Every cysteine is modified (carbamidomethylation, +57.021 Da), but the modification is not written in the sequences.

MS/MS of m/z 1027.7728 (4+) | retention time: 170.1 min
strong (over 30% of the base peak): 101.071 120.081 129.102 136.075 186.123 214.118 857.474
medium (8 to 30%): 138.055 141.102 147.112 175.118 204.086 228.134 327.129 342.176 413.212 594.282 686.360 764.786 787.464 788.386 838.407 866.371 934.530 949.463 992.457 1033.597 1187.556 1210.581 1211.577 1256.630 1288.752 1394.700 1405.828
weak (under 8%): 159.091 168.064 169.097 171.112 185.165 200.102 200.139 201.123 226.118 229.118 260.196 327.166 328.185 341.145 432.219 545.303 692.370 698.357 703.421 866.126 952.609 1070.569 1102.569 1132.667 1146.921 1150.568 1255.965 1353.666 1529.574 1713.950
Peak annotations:
186.123 → a2
214.118 → b2
129.102 → y1-H2O
120.081 → immonium F
101.071 → immonium Q
857.474 → y16++
342.176 → b3
1288.752 → y12
934.530 → y8
327.129 → int. PDN
787.464 → y7
413.212 → b4
1033.597 → y9
147.112 → y1
1255.965 → y35+++
1132.667 → y10
260.196 → y2
1713.950 → y16
First choice: NVQAEEMVEFSSGLKGMSLNLEPDNVGVVVFGNDKLIK selected as M+1
Chance of being right: 45%
Could also be: NVQAEEMVEFSSGLKGMSLN(+0.98)LEPDNVGVVVFGNDKLIK (45%)
Precursor neutral mass: 4107.062 Da (M+1 peak)

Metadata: organism=Homo sapiens. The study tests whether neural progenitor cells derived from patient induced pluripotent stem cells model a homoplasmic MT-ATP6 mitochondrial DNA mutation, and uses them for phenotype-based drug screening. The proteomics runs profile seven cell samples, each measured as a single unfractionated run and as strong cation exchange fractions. For digestion, trypsin was used. Fragmentation | HCD.